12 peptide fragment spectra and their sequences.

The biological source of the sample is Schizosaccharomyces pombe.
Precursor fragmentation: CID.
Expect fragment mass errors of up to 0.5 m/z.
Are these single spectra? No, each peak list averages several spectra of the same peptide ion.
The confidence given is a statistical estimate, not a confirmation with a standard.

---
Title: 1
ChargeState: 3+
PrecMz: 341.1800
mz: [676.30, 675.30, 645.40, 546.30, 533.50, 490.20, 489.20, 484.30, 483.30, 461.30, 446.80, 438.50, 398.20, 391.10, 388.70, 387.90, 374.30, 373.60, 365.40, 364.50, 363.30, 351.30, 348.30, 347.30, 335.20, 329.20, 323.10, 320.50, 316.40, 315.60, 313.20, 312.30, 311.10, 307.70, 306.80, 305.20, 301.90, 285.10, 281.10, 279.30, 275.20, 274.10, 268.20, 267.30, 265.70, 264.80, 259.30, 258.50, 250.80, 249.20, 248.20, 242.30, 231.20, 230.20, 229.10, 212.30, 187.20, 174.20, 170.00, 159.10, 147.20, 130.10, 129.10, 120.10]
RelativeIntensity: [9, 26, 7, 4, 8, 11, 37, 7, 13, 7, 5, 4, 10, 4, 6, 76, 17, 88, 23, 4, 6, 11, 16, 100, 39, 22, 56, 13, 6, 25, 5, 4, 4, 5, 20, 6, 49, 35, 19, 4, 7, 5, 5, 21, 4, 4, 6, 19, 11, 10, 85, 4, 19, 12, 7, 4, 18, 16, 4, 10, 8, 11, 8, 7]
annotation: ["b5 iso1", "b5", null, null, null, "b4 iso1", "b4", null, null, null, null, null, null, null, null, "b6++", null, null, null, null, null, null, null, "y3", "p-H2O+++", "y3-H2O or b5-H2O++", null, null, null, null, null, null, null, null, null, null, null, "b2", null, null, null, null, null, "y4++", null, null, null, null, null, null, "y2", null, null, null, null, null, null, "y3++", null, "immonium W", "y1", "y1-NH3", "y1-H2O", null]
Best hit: FHGFWVTK
Estimated confidence: 98%
Next best: none
Residues the ladder does not order: F1-H2, G3-F4

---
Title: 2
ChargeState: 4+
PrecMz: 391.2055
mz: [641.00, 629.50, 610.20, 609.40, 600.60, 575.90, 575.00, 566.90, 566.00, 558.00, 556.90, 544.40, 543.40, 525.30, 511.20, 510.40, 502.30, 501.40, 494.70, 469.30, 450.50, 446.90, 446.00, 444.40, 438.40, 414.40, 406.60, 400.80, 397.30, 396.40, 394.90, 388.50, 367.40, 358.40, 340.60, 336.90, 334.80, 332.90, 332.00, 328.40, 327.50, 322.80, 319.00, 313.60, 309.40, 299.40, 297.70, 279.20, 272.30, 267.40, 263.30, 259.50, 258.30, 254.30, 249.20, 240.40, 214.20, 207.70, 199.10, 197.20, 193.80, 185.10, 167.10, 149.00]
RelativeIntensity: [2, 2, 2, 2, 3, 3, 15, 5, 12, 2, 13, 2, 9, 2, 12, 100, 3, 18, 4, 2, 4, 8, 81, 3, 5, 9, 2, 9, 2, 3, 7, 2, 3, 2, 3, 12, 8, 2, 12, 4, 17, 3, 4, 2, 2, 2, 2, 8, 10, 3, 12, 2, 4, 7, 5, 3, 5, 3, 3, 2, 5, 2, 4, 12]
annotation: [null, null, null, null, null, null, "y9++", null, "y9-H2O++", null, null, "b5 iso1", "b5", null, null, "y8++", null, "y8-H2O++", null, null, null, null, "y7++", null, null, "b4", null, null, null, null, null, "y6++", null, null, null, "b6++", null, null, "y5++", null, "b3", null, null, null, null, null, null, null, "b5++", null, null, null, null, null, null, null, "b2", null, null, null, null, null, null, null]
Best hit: GRLSEEDIERMVK
Estimated confidence: 99%
Next best: none
Residues the ladder does not order: G1-R2, E9-K13

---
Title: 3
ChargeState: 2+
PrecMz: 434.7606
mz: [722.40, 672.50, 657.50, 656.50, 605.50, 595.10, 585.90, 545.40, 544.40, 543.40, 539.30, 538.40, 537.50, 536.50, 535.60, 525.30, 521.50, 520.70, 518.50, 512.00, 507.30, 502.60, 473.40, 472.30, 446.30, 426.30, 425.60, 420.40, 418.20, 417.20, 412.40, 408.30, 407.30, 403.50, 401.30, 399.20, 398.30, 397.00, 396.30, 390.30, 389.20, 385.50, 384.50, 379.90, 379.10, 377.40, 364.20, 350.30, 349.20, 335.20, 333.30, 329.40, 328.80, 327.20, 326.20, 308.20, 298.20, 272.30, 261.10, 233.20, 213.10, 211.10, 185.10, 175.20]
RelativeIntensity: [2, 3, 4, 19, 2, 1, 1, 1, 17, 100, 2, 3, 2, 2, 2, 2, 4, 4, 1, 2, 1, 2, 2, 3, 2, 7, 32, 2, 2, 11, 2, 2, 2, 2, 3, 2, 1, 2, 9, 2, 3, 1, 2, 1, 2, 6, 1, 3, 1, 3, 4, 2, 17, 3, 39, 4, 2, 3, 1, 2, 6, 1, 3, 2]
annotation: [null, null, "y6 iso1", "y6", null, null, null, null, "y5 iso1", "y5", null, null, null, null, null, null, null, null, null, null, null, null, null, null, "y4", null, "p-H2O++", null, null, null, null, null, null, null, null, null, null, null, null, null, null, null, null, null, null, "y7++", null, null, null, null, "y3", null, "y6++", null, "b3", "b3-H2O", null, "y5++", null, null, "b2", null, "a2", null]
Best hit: DPLPISVK
Estimated confidence: 99%
Next best: none
Residues the ladder does not order: S6-K8

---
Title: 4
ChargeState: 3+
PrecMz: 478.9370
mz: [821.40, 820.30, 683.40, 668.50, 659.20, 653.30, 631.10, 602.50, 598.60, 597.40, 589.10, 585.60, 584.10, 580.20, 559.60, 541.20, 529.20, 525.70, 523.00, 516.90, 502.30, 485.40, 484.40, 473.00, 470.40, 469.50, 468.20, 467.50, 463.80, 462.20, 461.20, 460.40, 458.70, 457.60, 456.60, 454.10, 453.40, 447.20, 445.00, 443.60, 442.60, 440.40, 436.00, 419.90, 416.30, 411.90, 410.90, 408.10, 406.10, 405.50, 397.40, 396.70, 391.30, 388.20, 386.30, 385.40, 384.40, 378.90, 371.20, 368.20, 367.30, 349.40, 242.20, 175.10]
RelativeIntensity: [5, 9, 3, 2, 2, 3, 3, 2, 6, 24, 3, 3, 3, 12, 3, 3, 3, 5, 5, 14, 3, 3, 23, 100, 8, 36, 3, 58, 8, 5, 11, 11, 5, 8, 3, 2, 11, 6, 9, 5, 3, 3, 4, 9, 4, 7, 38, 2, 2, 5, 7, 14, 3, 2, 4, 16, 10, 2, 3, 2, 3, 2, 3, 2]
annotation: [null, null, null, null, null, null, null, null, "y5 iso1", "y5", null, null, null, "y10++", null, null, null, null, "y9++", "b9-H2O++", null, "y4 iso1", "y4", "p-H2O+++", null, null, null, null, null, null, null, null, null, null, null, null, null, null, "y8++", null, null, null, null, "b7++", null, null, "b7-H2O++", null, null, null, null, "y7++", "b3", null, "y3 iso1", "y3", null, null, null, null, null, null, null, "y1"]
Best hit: EFNRPGHIVPLR
Estimated confidence: 99%
Next best: none
Residues the ladder does not order: E1-F2, G6-H7, P10-L11

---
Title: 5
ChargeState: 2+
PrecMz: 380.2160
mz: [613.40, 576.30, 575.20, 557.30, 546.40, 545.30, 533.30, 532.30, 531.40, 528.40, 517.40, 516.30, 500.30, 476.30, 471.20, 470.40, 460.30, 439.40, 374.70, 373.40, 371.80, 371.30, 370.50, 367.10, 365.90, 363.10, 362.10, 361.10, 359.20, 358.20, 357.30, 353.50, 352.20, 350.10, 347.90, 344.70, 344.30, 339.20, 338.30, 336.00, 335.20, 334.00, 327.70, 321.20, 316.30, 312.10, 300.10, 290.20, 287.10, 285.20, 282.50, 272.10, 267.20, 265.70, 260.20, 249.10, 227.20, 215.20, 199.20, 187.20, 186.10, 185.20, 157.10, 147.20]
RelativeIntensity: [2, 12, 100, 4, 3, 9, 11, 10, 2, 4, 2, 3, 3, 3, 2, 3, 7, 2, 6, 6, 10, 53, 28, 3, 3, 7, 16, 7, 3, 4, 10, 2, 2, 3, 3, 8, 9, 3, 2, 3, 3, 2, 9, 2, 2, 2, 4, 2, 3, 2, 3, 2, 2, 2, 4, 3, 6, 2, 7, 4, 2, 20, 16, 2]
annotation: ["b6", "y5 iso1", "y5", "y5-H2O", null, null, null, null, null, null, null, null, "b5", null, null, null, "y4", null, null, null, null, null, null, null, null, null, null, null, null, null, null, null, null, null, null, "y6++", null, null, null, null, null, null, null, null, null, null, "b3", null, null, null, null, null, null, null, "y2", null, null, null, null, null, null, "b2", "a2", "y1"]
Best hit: ALDAELK
Estimated confidence: 98%
Next best: none
Residues the ladder does not order: A4-E5

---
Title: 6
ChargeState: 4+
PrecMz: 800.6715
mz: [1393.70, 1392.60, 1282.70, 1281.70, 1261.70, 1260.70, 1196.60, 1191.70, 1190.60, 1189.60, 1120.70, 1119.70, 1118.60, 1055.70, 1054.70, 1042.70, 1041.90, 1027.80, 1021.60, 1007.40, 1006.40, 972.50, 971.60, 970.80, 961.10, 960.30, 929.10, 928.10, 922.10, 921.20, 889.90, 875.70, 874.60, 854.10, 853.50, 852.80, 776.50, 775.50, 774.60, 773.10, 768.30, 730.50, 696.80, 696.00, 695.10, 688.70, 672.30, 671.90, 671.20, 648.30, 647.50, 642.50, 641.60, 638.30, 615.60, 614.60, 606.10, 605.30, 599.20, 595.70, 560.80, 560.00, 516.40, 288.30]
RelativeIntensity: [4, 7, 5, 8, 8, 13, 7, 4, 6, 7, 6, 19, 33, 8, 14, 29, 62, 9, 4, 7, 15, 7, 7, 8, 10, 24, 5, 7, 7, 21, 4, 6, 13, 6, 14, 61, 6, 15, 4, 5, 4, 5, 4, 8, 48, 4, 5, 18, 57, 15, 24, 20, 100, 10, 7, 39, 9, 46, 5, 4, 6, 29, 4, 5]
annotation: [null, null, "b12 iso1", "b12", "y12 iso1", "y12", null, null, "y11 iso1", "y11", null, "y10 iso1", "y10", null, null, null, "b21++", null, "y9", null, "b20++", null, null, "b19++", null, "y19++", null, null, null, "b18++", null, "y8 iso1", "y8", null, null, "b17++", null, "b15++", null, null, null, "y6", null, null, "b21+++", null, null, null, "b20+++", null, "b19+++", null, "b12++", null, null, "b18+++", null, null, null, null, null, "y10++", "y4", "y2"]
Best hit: AAIETVTRPRADPGNPGHVAAPM(+15.99)SGTIVEIR
Estimated confidence: 90%
Next best: none
Residues the ladder does not order: A1-D12, P13-N15, P16-G17, S24-G25, T26-I27, V28-E29, I30-R31

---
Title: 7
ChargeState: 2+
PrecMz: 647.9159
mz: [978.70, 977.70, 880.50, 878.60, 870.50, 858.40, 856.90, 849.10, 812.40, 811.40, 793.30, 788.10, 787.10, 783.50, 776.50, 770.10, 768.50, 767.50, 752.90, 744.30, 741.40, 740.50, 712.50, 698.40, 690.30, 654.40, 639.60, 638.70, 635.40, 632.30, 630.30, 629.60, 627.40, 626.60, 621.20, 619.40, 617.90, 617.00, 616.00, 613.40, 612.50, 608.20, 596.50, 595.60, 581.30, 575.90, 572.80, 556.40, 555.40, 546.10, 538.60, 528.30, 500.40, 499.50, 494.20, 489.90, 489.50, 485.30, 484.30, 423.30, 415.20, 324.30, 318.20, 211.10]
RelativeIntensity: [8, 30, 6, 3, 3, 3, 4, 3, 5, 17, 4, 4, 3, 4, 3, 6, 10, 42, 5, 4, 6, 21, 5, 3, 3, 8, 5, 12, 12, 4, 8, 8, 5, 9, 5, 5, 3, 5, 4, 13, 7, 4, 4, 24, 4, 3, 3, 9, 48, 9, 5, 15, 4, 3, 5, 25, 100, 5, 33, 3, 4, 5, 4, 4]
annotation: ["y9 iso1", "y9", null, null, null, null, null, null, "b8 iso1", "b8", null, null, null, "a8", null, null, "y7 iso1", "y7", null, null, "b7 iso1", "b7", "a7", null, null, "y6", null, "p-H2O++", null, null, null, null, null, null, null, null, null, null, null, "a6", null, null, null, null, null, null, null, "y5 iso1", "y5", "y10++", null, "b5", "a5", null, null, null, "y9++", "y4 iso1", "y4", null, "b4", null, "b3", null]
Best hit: FGLPIIVAPVIR
Estimated confidence: 99%
Next best: none
Residues the ladder does not order: F1-G2, P9-R12

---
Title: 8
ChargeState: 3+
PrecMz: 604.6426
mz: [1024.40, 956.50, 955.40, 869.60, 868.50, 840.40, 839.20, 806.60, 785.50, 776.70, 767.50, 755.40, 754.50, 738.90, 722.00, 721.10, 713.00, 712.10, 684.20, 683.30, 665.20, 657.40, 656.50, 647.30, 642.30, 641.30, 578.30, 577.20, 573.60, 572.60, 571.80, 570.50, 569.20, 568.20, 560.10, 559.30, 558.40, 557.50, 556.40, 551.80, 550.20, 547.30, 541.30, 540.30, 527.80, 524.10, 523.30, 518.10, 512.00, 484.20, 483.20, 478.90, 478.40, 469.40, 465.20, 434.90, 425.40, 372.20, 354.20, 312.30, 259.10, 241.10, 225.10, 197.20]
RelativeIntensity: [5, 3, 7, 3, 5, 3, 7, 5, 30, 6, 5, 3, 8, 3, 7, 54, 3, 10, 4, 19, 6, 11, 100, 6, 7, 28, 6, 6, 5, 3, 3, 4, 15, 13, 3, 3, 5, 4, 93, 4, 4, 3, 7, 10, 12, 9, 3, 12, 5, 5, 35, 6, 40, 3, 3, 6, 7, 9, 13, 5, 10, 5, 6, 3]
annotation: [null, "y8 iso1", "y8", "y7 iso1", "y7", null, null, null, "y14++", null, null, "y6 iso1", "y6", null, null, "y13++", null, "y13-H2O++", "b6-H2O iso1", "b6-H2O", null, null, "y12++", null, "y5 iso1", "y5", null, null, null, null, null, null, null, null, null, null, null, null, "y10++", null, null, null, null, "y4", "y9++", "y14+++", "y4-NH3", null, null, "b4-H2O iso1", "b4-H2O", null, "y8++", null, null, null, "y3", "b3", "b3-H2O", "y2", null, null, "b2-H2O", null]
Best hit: ELEELSGVSNITDIHR
Estimated confidence: 99%
Next best: none
Residues the ladder does not order: E1-L2, L5-S6, H15-R16

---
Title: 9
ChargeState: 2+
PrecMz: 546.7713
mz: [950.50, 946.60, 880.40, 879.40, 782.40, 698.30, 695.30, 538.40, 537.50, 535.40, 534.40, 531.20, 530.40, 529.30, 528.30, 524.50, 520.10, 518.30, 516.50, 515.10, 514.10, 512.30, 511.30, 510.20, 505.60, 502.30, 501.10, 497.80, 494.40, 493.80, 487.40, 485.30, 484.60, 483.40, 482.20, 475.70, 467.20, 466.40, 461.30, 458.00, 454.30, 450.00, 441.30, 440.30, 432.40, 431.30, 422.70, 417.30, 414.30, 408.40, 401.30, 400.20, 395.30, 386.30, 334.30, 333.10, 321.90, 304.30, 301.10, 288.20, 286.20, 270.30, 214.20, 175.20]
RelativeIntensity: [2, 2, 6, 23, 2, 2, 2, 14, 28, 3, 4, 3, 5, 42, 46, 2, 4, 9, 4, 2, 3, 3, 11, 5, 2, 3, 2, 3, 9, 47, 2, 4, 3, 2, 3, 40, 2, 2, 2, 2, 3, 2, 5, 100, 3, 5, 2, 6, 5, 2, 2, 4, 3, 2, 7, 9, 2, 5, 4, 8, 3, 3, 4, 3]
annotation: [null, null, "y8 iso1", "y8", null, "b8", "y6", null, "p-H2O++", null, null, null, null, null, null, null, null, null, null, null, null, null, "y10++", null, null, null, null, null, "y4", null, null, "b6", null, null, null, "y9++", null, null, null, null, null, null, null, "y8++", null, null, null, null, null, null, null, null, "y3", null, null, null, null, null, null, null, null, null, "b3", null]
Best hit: AAAPSSNVTM(+15.99)K
Estimated confidence: 99%
Next best: none
Residues the ladder does not order: P4-S5, T9-K11

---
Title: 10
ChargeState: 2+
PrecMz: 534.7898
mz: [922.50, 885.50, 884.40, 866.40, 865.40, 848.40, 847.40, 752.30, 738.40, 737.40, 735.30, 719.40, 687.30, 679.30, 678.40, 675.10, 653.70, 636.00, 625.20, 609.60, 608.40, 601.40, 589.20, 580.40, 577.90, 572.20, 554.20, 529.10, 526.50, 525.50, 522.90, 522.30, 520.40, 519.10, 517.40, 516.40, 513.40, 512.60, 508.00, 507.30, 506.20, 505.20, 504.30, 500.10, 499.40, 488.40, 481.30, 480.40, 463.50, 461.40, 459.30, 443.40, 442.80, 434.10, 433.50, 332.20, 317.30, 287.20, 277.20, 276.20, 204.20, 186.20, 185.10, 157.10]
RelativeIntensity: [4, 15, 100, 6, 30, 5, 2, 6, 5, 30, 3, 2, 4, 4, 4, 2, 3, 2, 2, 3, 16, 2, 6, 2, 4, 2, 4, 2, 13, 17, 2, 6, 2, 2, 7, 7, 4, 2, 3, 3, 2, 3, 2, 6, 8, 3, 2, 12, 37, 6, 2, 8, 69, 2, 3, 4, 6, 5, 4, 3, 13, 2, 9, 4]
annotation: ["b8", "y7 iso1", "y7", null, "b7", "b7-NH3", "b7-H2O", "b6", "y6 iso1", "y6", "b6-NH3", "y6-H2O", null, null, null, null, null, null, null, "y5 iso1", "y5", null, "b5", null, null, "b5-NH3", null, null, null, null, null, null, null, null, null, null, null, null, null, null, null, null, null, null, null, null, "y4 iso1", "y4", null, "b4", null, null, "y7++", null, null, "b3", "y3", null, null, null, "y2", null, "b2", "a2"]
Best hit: ALFEQYLGK
Estimated confidence: 99%
Next best: none
Residues the ladder does not order: A1-L2

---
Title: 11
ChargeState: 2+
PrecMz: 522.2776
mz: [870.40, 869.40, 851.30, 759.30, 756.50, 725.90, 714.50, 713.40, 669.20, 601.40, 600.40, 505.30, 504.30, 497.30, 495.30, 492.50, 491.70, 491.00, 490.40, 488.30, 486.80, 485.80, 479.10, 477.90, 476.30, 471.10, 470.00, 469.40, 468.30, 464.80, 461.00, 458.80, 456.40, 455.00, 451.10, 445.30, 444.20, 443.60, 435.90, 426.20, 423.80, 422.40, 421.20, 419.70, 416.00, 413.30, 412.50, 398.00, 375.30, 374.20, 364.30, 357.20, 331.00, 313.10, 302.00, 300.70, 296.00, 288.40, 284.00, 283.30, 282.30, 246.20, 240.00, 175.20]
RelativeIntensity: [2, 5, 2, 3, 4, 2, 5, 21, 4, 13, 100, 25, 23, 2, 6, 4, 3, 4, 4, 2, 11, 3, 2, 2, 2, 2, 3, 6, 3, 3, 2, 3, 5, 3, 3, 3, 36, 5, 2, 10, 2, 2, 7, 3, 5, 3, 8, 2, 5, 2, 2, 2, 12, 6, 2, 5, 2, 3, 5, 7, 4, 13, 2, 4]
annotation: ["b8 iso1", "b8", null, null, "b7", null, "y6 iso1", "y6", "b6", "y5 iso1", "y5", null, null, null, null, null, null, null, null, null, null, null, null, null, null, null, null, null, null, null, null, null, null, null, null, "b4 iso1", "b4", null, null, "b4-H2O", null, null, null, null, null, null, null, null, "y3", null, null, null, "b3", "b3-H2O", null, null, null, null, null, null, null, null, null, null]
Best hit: DSQLPQSIR
Estimated confidence: 99%
Next best: none
Residues the ladder does not order: D1-Q3, P5-Q6

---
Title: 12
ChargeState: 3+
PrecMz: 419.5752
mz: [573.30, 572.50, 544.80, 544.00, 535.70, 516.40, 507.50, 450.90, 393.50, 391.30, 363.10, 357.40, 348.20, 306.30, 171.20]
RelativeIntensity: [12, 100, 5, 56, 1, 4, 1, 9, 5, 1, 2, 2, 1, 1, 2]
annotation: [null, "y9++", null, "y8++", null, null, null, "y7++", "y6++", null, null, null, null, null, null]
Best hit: IGWDELLRVR
Estimated confidence: 90%
Next best: none
Residues the ladder does not order: E5-R10